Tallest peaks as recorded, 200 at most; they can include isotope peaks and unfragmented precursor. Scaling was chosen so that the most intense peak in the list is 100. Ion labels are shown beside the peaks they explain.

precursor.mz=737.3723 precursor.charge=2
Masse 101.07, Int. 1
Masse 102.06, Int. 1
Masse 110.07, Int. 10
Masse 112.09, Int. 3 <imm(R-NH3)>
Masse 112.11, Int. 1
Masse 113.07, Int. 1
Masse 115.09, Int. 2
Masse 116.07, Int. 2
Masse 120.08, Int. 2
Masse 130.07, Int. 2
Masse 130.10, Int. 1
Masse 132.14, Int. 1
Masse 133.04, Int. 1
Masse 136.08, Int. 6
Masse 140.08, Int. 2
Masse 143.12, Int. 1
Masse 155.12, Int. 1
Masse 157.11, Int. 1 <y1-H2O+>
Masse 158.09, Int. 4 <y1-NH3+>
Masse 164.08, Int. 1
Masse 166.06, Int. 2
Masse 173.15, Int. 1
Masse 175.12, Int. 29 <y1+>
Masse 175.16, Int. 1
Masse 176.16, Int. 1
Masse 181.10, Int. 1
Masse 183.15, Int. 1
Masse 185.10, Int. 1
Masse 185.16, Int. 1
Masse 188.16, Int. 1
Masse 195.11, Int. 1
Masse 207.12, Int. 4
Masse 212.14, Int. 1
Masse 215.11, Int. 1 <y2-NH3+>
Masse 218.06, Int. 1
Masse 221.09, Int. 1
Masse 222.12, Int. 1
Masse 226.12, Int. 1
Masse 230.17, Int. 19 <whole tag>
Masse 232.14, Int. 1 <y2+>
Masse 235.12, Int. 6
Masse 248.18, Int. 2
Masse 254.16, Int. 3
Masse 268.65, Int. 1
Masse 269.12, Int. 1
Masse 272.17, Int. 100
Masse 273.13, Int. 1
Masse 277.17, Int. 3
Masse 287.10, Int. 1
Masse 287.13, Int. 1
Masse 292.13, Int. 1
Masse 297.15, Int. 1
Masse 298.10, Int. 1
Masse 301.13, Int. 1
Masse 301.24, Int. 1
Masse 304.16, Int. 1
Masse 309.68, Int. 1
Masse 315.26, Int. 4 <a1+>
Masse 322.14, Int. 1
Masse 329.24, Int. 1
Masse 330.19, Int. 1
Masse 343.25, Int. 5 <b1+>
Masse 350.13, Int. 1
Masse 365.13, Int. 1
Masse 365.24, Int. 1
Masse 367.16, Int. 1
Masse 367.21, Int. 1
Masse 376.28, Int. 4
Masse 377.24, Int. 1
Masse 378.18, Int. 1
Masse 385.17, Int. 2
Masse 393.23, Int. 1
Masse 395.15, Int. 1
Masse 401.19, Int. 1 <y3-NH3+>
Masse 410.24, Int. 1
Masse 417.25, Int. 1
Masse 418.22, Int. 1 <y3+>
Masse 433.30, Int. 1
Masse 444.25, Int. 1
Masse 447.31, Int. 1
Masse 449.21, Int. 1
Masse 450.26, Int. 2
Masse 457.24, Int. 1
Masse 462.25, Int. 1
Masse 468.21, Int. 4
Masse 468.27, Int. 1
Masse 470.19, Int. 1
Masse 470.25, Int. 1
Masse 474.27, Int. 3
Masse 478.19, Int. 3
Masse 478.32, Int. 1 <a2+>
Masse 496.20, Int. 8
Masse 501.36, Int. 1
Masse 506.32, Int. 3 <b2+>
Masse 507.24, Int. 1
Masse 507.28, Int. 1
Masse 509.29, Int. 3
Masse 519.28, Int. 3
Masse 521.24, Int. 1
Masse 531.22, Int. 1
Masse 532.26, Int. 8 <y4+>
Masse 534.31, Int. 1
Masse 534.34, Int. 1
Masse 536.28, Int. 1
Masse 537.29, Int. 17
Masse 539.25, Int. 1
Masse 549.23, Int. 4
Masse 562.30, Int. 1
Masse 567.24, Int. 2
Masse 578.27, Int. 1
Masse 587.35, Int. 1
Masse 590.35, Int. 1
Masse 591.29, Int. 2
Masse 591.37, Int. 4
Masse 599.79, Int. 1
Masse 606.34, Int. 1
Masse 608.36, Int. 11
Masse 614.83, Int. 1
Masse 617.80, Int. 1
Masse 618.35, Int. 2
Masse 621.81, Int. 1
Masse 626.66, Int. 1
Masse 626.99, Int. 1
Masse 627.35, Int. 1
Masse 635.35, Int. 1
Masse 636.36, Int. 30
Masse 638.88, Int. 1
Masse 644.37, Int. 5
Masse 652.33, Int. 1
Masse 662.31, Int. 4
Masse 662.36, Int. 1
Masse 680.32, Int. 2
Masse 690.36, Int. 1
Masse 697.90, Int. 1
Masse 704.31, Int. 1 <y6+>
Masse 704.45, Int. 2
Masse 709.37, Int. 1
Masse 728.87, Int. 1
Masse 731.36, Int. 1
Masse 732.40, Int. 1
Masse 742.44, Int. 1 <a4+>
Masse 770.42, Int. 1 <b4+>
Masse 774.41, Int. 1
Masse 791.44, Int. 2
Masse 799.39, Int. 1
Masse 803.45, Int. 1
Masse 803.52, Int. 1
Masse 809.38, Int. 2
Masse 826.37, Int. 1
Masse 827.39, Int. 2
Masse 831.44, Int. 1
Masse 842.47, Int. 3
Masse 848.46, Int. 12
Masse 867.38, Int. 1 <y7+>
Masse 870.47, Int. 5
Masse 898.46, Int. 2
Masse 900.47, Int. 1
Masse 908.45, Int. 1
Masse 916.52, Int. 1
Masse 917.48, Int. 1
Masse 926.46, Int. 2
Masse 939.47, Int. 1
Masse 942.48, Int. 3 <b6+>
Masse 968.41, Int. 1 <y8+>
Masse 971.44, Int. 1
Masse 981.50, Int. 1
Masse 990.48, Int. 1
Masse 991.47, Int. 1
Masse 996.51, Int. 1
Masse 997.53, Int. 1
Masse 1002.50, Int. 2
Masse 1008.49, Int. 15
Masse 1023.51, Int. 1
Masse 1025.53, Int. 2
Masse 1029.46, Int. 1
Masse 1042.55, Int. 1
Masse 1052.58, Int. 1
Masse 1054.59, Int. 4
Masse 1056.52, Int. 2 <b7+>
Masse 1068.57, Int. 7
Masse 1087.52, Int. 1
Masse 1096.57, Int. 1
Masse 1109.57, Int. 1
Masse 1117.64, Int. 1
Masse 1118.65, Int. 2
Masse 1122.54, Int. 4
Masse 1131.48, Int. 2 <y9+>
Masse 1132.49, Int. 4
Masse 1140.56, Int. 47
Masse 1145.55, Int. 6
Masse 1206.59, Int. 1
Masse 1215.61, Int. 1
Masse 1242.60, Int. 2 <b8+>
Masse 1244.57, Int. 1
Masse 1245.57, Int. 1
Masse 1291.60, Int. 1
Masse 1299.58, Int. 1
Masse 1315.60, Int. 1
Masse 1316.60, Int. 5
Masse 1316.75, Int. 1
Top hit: [TMT6plex]-LYTYGDNWGR (prob. 90%)
Formula: C65[13C]4H97N16[15N]O19; Theoretical neutral mass: 1472.7251 Da; Explained intensity: 16%; Neutral mass: 1472.730 Da; Order not fixed by the main ion series: G5-D6

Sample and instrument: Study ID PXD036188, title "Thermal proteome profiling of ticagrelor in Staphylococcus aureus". Source species: Staphylococcus aureus. Conditions of this sample: tmt mix: ticagrelor doses and temperatures (2D thermal proteome profiling). Protease used: trypsin. The mass spectrometer used for acquisition was Q Exactive.